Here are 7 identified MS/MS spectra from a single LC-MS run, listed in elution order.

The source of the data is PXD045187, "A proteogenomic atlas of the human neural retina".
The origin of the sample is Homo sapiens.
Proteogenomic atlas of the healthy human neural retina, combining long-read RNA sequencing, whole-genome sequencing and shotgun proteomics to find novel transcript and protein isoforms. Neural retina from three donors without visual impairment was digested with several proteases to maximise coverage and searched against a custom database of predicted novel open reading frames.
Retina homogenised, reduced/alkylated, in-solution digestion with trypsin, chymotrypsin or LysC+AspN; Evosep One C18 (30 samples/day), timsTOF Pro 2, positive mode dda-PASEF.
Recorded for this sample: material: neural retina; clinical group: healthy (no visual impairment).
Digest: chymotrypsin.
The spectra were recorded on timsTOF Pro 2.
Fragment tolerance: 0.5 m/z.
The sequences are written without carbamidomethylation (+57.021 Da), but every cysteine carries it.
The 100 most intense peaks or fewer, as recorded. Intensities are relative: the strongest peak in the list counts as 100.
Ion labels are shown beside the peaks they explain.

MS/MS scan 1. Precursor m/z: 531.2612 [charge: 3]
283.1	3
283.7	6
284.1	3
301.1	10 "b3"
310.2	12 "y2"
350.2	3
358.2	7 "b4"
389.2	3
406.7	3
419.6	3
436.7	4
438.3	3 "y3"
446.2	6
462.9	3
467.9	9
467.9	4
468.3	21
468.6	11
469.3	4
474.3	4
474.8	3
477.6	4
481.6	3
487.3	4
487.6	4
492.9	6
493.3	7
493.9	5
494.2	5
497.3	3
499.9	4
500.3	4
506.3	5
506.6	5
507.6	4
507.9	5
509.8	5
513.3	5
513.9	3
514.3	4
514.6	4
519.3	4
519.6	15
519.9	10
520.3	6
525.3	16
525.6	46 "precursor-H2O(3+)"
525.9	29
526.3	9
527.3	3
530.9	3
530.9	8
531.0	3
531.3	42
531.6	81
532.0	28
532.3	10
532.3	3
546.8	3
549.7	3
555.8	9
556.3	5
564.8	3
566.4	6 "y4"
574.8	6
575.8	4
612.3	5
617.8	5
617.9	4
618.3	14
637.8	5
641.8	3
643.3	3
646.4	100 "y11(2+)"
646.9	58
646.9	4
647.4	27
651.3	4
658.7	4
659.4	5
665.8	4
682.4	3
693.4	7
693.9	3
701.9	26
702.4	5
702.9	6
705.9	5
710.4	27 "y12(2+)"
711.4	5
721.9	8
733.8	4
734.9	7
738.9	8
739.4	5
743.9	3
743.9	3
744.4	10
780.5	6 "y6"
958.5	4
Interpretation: DGQGSEHTVDKKKY
Confidence: almost certain, 99%
Alternative assignments: none found
Mods: none; Calculated mass: 1590.7638 Da; Error: -1.3 ppm; Backbone bonds with an ion: 7 of 13; Observed mass: 1590.762 Da

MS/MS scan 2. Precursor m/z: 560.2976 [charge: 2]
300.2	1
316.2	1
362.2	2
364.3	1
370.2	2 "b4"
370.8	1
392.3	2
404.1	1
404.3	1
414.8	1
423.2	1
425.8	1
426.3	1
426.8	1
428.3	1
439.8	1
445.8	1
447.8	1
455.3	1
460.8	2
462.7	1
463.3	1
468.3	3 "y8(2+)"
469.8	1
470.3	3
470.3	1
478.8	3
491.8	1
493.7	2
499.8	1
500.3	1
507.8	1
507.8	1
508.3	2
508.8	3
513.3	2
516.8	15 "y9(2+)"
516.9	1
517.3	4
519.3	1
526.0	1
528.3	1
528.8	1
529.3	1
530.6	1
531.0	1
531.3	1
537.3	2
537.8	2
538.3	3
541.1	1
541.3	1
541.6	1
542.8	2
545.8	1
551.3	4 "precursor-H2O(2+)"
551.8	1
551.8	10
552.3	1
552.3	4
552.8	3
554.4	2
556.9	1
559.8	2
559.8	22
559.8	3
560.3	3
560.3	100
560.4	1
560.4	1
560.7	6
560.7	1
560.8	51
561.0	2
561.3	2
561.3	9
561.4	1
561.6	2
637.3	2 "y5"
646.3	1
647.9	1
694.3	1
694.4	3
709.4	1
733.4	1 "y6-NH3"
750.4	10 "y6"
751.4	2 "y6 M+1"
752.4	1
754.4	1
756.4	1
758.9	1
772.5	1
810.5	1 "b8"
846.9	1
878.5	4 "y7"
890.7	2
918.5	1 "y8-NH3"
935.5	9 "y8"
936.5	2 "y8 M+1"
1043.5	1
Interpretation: SPGKLRGNQY
Confidence: almost certain, 99%
Alternative assignments: none found
Mods: none; Calculated mass: 1118.5833 Da; Error: -2.3 ppm; Backbone bonds with an ion: 6 of 9; Observed mass: 1118.581 Da

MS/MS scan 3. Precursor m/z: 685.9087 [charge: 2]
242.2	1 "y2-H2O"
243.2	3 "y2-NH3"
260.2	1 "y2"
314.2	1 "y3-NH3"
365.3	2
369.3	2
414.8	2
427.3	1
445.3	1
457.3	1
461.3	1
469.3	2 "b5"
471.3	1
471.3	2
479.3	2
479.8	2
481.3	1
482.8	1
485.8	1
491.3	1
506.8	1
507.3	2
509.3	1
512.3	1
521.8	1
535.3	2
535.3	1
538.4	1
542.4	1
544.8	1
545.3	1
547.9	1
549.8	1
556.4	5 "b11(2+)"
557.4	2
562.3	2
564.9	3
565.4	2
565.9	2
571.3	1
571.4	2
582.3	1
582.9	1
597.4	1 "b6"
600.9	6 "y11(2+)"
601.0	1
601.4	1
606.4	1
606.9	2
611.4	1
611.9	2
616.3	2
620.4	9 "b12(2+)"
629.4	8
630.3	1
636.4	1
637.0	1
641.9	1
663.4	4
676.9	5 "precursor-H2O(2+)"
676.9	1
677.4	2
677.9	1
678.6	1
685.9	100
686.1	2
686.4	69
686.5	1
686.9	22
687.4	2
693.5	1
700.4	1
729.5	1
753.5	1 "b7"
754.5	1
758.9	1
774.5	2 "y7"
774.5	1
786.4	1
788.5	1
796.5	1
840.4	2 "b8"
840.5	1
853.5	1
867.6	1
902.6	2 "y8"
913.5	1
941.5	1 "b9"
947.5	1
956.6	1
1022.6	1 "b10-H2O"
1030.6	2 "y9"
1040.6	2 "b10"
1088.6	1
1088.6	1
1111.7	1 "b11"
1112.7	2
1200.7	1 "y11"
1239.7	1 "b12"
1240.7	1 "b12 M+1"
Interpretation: VAIGQKRSTVAQL
Confidence: almost certain, 99%
Alternative assignments: none found
Mods: none; Calculated mass: 1369.8041 Da; Error: -0.9 ppm; Backbone bonds with an ion: 10 of 12; Observed mass: 1369.803 Da

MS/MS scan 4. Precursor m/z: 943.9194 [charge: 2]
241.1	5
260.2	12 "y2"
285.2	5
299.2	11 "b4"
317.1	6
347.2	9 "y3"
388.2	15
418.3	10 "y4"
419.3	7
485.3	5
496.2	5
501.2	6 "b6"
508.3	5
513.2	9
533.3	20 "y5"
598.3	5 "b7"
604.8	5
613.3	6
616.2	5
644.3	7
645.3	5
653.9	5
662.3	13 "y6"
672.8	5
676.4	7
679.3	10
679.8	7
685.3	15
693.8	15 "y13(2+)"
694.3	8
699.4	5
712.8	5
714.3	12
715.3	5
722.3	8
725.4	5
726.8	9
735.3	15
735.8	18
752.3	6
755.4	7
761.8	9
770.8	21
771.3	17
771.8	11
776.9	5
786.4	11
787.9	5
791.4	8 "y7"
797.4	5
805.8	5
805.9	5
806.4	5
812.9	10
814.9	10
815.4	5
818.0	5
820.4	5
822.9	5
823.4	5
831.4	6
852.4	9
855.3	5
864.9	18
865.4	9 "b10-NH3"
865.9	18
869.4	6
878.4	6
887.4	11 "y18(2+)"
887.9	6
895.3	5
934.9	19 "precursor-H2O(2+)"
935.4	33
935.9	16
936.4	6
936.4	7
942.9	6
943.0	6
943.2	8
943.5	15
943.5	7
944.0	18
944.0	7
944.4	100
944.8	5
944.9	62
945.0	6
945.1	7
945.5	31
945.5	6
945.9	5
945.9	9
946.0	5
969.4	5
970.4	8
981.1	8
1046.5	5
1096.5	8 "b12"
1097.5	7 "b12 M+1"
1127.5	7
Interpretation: (+42.01)-AAGGSDPRAGDVEEDASQL
Confidence: almost certain, 99%
Alternative assignments: none found
Mods: acetylation on the N-terminus; Calculated mass: 1885.8290 Da; Error: -2.5 ppm; Backbone bonds with an ion: 10 of 18; Observed mass: 1885.824 Da

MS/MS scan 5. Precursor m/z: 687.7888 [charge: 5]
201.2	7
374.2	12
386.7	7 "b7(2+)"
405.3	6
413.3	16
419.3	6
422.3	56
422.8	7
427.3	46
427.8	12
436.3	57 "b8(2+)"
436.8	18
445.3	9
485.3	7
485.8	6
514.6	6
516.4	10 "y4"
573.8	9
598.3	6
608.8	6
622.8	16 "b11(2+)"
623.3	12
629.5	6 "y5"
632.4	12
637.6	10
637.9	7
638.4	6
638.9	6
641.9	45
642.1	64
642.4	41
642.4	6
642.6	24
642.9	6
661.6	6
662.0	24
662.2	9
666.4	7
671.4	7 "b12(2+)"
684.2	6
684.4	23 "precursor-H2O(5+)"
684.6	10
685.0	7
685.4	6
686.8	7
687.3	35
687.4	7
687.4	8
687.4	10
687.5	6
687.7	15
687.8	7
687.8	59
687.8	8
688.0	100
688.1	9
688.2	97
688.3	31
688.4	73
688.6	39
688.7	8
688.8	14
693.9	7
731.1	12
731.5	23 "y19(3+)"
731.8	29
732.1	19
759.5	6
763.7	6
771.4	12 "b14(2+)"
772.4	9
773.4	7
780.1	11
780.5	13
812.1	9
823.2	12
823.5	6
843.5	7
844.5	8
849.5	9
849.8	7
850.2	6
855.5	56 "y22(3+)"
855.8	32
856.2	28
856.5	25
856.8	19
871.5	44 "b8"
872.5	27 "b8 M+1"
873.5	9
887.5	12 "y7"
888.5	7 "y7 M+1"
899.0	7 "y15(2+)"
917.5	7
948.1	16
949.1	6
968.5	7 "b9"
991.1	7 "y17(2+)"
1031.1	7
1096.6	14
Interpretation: SPRSKESVPEFPLSPPKKKDLSLEEIQKKL
Confidence: almost certain, 99%
Alternative assignments: none found
Mods: none; Calculated mass: 3433.9185 Da; Error: -3.2 ppm; Backbone bonds with an ion: 11 of 29; Observed mass: 3433.908 Da

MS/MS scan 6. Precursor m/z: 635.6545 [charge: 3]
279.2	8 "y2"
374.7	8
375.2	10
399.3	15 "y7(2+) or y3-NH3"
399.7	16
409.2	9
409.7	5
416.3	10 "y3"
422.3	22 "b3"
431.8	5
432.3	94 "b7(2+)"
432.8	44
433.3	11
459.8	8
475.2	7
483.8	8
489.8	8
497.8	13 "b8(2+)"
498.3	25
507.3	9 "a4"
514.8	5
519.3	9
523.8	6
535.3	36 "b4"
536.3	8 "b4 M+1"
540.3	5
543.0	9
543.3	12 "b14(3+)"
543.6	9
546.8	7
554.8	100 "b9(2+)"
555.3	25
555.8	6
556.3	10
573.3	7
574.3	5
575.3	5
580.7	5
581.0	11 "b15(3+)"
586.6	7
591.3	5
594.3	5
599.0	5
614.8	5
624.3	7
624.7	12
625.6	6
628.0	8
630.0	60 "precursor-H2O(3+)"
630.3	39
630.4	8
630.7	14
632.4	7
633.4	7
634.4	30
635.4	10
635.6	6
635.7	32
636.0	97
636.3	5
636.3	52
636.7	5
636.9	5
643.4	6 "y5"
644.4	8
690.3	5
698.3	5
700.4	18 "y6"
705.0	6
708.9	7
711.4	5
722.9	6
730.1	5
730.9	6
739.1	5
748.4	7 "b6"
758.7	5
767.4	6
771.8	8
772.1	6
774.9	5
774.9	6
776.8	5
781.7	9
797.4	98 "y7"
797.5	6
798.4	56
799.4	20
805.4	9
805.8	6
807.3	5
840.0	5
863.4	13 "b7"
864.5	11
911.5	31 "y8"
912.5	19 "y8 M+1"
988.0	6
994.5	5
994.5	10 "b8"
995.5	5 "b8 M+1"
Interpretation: RQHIVNDMNPGNLHLF
Confidence: almost certain, 99%
Alternative assignments: none found
Mods: none; Calculated mass: 1903.9475 Da; Error: -3.1 ppm; Backbone bonds with an ion: 11 of 15; Observed mass: 1903.942 Da

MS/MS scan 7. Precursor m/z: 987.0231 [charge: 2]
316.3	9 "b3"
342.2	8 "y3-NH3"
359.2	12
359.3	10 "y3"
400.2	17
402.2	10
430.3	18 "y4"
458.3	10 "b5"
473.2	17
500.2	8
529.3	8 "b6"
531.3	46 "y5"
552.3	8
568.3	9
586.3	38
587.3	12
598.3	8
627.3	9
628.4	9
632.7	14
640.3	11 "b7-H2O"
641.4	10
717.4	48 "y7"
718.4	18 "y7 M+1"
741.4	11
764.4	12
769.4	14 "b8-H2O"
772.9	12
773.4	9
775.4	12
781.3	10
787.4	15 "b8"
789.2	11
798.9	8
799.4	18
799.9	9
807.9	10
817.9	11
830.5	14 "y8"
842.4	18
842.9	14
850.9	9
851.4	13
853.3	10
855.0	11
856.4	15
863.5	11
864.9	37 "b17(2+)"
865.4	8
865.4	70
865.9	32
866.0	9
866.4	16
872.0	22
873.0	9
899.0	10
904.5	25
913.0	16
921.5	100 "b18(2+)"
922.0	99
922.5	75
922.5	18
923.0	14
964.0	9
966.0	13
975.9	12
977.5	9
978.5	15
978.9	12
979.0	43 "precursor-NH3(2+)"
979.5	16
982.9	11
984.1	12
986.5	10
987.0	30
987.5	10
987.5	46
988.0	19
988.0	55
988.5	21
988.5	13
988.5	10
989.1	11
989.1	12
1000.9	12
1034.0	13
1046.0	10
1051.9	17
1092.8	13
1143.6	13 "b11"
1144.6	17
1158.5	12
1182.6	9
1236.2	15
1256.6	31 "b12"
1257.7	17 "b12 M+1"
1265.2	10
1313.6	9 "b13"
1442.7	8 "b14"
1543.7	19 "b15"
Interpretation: TLTAAAEEEKVLGETANIL
Confidence: almost certain, 99%
Alternative assignments: none found
Mods: none; Calculated mass: 1972.0365 Da; Error: -2.4 ppm; Backbone bonds with an ion: 12 of 18; Observed mass: 1972.032 Da